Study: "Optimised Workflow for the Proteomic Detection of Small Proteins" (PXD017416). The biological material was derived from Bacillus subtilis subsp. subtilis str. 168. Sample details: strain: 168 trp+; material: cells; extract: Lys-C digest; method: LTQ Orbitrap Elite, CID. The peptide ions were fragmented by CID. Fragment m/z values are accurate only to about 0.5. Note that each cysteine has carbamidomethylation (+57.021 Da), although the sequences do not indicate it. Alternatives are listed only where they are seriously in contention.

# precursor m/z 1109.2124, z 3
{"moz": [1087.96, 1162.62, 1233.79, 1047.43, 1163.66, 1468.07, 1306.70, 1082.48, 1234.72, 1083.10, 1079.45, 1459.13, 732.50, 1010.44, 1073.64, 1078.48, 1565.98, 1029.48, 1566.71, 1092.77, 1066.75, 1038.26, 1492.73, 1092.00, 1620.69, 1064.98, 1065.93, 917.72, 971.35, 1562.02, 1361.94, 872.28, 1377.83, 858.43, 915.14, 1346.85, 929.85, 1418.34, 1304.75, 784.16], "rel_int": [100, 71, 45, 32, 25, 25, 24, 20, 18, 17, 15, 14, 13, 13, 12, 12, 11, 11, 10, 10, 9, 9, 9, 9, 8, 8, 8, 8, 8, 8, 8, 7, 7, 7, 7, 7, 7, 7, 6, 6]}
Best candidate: HDGIVQSVNQDIADGATGDQAAGPYIQIVSTGK
Probability correct: 90%
Mods: none
Calculated mass: 3324.6222 Da
Protein: Putative efflux system protein YvrP (yvrP, O35007)
Location: 192-224
Species: Bacillus subtilis
Peak assignments:
ion	m/z
y7+	732.50
y19++	917.72
y21++	1010.44
b21-H2O++	1038.26
b21++	1047.43
b22-H2O++	1073.64
b10+	1078.48
b22++	1082.48
y11+	1162.62
y11+ isotope	1163.66
y12+	1233.79
y12+ isotope	1234.72
y13+	1304.75
b12+	1306.70
b27++	1361.94
b13+	1377.83
b28++	1418.34
b29++	1468.07
b14+	1492.73
b31++	1562.02
b16+	1620.69